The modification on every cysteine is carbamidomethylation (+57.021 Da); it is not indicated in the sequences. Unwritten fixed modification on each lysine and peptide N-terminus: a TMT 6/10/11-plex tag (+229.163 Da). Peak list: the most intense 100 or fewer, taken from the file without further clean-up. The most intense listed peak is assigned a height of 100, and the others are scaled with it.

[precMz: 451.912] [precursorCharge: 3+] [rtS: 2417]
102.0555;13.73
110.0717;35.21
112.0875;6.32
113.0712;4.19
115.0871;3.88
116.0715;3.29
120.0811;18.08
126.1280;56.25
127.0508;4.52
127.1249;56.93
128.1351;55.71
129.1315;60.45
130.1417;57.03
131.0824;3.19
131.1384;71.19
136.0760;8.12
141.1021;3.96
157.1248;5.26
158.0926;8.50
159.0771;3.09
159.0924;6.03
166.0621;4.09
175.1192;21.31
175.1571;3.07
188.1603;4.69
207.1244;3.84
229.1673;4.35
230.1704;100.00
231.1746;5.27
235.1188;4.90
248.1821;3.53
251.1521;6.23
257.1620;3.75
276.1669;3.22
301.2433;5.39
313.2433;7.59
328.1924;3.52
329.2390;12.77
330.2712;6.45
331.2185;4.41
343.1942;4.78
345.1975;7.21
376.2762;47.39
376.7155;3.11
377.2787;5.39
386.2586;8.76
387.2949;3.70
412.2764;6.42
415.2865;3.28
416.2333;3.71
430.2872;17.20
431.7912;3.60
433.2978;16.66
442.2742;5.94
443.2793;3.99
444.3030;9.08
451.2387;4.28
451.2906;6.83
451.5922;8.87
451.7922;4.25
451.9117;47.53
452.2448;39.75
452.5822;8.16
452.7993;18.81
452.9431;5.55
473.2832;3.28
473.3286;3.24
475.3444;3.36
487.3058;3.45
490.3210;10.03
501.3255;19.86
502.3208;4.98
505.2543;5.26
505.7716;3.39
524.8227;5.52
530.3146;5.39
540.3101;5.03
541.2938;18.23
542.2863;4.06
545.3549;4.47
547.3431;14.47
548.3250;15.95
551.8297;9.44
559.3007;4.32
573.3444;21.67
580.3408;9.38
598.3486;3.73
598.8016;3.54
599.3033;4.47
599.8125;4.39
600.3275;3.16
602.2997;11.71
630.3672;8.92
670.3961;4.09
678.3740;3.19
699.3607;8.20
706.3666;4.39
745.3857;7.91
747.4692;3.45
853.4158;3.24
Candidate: N(+0.98)RGPPPSWGR
Posterior probability: 99%
Elemental formula: C57[13C]4H93N18[15N]O16
Monoisotopic mass: 1352.7152 Da
Intensity explained: 55%
Bonds covered: 6 of 9
Protein match: Serine/arginine-rich splicing factor 3 (Srsf3, P84104)
Position in protein: 89-98
Neutral mass: 1352.714 Da
Peak identities:
230.1704: whole tag
131.1384: tag reporter
129.1315: tag reporter
130.1417: tag reporter
127.1249: tag reporter
126.1280: tag reporter
128.1351: tag reporter
451.9117: precursor^3
452.2448: precursor^3 M+1
175.1192: y(1)
541.2938: b(3)-NH3
602.2997: y(5)
158.0926: y(1)-NH3
699.3607: y(6)
452.5822: precursor^3 M+2
345.1975: b(1)
112.0875: immonium R-NH3
251.1521: b(2)^2
159.0924: immonium W
530.3146: a(3)
231.1746: whole tag M+1
505.2543: y(4)
540.3101: b(3)-H2O
416.2333: b(6)-H2O^2
328.1924: b(4)^2
853.4158: y(8)
376.7155: b(5)^2

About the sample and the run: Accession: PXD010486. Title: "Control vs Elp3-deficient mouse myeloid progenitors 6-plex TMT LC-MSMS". Organism(s): Mus musculus. Sample conditions: material: bone marrow myeloid progenitor cells (Lineage- Sca1- Kit+); genotypes mixed: control (Elp3 floxed) and Elp3-deficient (Elp3 floxed vav-iCre), 3 each. Proteolytic enzyme: trypsin. The mass spectrometer used for acquisition was Q Exactive.